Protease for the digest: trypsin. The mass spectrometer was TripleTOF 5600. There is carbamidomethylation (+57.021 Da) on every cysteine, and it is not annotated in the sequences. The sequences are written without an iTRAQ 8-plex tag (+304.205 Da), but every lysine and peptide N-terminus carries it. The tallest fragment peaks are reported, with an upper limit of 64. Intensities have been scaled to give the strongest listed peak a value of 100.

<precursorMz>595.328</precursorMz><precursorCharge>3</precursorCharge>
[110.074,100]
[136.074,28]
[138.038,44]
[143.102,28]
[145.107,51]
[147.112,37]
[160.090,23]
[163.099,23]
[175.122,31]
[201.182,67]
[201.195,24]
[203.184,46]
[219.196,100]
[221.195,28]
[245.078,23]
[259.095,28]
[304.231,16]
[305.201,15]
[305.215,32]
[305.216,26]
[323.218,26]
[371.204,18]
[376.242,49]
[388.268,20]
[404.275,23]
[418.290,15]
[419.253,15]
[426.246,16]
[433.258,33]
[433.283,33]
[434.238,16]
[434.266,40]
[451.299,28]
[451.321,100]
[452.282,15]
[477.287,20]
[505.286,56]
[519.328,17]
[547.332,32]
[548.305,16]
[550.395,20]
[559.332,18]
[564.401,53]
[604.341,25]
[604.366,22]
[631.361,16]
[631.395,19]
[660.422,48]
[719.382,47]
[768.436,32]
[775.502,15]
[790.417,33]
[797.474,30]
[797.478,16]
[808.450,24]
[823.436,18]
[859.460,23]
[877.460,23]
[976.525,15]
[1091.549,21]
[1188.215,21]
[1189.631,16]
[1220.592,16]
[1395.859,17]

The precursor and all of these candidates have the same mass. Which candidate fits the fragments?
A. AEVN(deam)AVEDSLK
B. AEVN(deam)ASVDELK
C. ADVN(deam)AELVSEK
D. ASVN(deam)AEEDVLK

Choice B (AEVN(deam)ASVDELK). Matched b and y ions by option: 8 for A, 11 for B, 2 for C and 5 for D.

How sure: 0.99
Interpreted peaks: 451.32 (y1), 564.40 (y2), 376.24 (b1), 505.29 (b2), 604.37 (b3), 719.38 (b4), 790.42 (b5), 877.46 (b6), 976.53 (b7), 1091.55 (b8), 1220.59 (b9), 631.36 (y9-H2O 2+), 859.46 (b6-H2O)